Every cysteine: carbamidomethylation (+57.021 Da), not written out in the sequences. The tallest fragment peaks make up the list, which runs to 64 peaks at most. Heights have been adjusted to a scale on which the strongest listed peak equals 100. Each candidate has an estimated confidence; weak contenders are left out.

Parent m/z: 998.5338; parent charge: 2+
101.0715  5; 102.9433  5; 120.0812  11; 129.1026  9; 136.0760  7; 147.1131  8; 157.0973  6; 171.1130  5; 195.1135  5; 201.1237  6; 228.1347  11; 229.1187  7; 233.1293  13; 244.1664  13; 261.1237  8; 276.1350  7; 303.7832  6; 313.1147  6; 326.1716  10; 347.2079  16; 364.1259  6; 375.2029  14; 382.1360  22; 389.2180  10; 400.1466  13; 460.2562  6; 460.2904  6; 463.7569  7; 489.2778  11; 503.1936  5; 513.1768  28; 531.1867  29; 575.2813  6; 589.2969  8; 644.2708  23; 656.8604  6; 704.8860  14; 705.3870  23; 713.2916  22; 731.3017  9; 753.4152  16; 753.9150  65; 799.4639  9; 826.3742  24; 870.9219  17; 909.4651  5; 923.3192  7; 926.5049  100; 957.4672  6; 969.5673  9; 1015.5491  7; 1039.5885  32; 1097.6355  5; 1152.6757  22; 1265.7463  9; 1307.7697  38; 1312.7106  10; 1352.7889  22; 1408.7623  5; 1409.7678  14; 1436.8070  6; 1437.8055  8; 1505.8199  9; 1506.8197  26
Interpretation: GN[Ammonia-loss]GTSMISLIIPPKDQVSR [0.70] / other [0.30]
Matched peaks:
101.0715  5 [immonium Q]; 102.9433  5 [unknown]; 120.0812  11 [unknown]; 129.1026  9 [unknown]; 136.0760  7 [unknown]; 147.1131  8 [unknown]; 157.0973  6 [unknown]; 171.1130  5 [unknown]; 195.1135  5 [internal PP]; 201.1237  6 [internal IS]; 228.1347  11 [internal QV]; 229.1187  7 [unknown]; 233.1293  13 [unknown]; 244.1664  13 [unknown]; 261.1237  8 [unknown]; 276.1350  7 [unknown]; 303.7832  6 [unknown]; 313.1147  6 [b4]; 326.1716  10 [unknown]; 347.2079  16 [unknown]; 364.1259  6 [unknown]; 375.2029  14 [unknown]; 382.1360  22 [b5-18]; 389.2180  10 [unknown]; 400.1466  13 [b5]; 460.2562  6 [unknown]; 460.2904  6 [unknown]; 463.7569  7 [unknown]; 489.2778  11 [y4]; 503.1936  5 [a6]; 513.1768  28 [b6-18]; 531.1867  29 [b6]; 575.2813  6 [unknown]; 589.2969  8 [unknown]; 644.2708  23 [b7]; 656.8604  6 [unknown]; 704.8860  14 [unknown]; 705.3870  23 [unknown]; 713.2916  22 [b8-18]; 731.3017  9 [b8]; 753.4152  16 [unknown]; 753.9150  65 [unknown]; 799.4639  9 [unknown]; 826.3742  24 [b9-18]; 870.9219  17 [unknown]; 909.4651  5 [unknown]; 923.3192  7 [unknown]; 926.5049  100 [y8]; 957.4672  6 [b10]; 969.5673  9 [unknown]; 1015.5491  7 [unknown]; 1039.5885  32 [y9]; 1097.6355  5 [unknown]; 1152.6757  22 [y10]; 1265.7463  9 [y11]; 1307.7697  38 [unknown]; 1312.7106  10 [unknown]; 1352.7889  22 [y12]; 1408.7623  5 [unknown]; 1409.7678  14 [unknown]; 1436.8070  6 [unknown]; 1437.8055  8 [unknown]; 1505.8199  9 [unknown]; 1506.8197  26 [unknown]

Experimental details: Source organism: Actinia fragacea. Experimental condition: extract: SDT buffer protein extract, trypsin digest. Proteins were proteolysed with trypsin. Instrument = Q Exactive HF; fragmentation = HCD.